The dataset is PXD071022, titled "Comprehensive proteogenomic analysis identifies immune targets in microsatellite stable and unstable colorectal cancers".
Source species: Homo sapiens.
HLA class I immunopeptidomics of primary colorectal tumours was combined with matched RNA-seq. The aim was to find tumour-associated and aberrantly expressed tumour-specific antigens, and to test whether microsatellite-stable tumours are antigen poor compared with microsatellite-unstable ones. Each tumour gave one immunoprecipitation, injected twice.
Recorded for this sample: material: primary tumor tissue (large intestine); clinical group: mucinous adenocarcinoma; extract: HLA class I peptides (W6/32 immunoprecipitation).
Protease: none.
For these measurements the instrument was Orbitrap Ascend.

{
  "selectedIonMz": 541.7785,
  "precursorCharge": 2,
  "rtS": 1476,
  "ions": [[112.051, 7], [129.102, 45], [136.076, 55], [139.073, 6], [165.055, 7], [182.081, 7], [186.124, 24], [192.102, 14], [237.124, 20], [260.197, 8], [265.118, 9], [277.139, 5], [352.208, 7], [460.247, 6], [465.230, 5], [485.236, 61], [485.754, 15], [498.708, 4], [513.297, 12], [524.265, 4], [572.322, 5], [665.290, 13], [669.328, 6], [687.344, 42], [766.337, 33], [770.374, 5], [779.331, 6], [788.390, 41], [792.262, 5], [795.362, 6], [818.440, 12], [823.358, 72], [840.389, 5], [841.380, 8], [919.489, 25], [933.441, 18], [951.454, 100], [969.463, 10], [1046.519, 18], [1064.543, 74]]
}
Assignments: 260.197 (y2) | 352.208 (y6^2) | 818.440 (y7) | 919.489 (y8) | 460.247 (y8^2) | 265.118 (b2) | 665.290 (b5) | 766.337 (b6) | 823.358 (b7) | 951.454 (b8) | 933.441 (b8-18) | 237.124 (a2) | 795.362 (a7) | 186.124 (internal-GK) | 136.076 (immonium Y)
Top candidate: YTDRETGKL (confidence 0.99)
Modifications: none
Molecular formula: C46H75N13O17
Monoisotopic mass: 1081.5404 Da
Error: +1.9 ppm
Share of listed intensity explained: 49%
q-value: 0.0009
Protein: RNA-binding protein FUS (FUS, P35637)
Measured neutral mass: 1081.542 Da